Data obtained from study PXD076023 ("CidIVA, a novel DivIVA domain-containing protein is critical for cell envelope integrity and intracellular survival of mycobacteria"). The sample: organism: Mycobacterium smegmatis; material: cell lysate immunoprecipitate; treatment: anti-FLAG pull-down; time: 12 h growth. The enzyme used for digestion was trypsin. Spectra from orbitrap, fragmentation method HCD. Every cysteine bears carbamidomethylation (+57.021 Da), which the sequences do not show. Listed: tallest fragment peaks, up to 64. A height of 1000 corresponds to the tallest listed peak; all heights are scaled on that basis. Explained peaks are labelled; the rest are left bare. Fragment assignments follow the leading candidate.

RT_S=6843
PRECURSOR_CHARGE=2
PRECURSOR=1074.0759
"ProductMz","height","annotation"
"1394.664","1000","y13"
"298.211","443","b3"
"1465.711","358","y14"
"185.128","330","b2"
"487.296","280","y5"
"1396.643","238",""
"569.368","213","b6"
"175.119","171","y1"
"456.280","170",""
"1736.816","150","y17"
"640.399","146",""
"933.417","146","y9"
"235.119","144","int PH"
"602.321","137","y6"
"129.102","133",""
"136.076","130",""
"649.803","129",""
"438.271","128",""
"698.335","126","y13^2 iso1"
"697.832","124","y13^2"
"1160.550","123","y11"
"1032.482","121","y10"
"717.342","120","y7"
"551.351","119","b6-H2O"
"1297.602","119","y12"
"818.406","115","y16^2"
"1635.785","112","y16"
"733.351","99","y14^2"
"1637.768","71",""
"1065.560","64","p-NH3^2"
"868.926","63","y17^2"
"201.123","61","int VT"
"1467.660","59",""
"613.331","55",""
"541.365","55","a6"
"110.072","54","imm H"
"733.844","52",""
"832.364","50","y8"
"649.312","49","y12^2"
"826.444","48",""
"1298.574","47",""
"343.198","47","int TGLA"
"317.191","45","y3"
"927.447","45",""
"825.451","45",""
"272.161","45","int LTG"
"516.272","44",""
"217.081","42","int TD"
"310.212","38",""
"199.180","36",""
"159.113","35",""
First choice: LALLTGLAPHQVTDDDVAAAR, probability 0.99
Calculated monoisotopic mass: 2146.1382 Da; Precursor mass error: -0.5 ppm; Bonds covered: 17 of 20; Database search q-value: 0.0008; Observed mass: 2146.137 Da; Order not shown by the fragments: L1-A2, V17-A18